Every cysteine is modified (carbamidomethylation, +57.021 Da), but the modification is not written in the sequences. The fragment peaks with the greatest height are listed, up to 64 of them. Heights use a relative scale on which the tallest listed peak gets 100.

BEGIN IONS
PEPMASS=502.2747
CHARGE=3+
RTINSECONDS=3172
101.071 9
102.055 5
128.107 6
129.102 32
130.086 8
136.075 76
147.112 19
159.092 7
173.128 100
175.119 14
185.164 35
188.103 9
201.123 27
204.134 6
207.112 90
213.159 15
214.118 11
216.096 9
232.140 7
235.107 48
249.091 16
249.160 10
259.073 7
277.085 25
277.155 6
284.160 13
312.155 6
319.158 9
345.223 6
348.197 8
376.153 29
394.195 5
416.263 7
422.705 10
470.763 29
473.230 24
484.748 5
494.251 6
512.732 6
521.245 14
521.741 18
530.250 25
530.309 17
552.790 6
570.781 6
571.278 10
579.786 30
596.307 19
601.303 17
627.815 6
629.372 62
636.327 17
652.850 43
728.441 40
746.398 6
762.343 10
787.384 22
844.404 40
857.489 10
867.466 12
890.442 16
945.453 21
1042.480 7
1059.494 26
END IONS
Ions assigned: 147.112 y1, 762.343 y6, 890.442 y7, 552.790 y9 2+, 596.307 y10 2+, 652.850 y11 2+, 201.123 b2, 129.102 y1-H2O, 130.086 y1-NH3, 173.128 a2, 102.055 imm E
Sequence: TVLSTIKEEDIEK, 0.99
Modified residues: none
Elemental formula: C65H113N15O25
Share of listed intensity explained: 23%
Bond coverage: 6 of 12
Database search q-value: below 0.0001
Protein match: DNA mismatch repair protein MutL (mutL, A0A139LT91)
Protein's organism: Bacteroides intestinalis
Measured neutral mass: 1503.802 Da
Order taken from the database: T1-V2, T5-I6, E8-E12
Further peaks fit a co-eluting peptide: M[+15.9949]EVVNALGR/2 at m/z 502.76, with 175.119 y1, 232.140 y2, 277.085 b2, 345.223 y3, 376.153 b3, 416.263 y4, 629.372 y6, 728.441 y7

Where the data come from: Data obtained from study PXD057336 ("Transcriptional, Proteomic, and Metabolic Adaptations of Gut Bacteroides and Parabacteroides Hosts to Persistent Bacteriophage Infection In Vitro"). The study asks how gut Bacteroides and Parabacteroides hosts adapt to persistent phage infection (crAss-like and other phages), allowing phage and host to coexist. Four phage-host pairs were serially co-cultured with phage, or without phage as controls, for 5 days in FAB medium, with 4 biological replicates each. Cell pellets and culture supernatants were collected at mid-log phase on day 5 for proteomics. Digestion protease: trypsin. Acquisition details: instrument Orbitrap Exploris 480, fragmentation HCD.